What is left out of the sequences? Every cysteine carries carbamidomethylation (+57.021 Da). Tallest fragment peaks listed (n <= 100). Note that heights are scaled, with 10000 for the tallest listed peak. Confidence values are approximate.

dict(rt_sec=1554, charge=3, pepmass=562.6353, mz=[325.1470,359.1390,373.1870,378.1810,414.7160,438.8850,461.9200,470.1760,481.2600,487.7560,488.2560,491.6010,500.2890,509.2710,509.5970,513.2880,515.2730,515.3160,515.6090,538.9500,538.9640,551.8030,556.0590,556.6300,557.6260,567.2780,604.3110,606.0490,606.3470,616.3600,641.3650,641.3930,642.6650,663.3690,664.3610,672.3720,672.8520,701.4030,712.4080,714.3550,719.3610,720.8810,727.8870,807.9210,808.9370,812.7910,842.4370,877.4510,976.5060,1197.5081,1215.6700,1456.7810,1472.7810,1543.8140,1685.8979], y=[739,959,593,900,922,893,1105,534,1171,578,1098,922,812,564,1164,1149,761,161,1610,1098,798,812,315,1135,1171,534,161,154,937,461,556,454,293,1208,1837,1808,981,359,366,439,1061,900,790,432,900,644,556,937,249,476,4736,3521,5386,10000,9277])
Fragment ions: y6 = 616.36 | y8 +CT = 877.45 | y9^2 +P = 487.76 | y10^2 +K = 551.80 | y11 +L = 1215.67 | y12^2 +Q = 672.37 | y13 +E = 1472.78 | y13^3 = 491.60 | y14 +A = 1543.81 | y15^2 +A = 807.92 | b7 = 712.41 | y12-H2O^2 = 663.37 | y13-H2O^2 = 727.89 | b4-H2O = 325.15 | b6-NH3 = 567.28 | parent-H2O^3 = 556.63 | parent = 1685.90 | internal PCT = 359.14 | internal PCTLEL = 714.36
Leading candidate: AAAEQLKPCTLELGGK
Certainty: high
Other contenders: none close
Mods: only the fixed ones | Share of listed intensity explained: 57% | Bond coverage: 9 of 15 | Protein: Aldehyde dehydrogenase domain-containing protein (CHLRE_12g500150v5, A0A2K3D399) | Position in protein: 291-306 | Organism: Chlamydomonas reinhardtii | Neutral mass: 1684.884 Da | Stretches of unproven order: C9-T10, L11-K16

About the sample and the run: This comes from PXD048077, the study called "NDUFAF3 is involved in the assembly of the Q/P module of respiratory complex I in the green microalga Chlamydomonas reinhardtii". Sample species: Chlamydomonas reinhardtii. The sample was digested using trypsin. The instrument in this experiment was Q Exactive.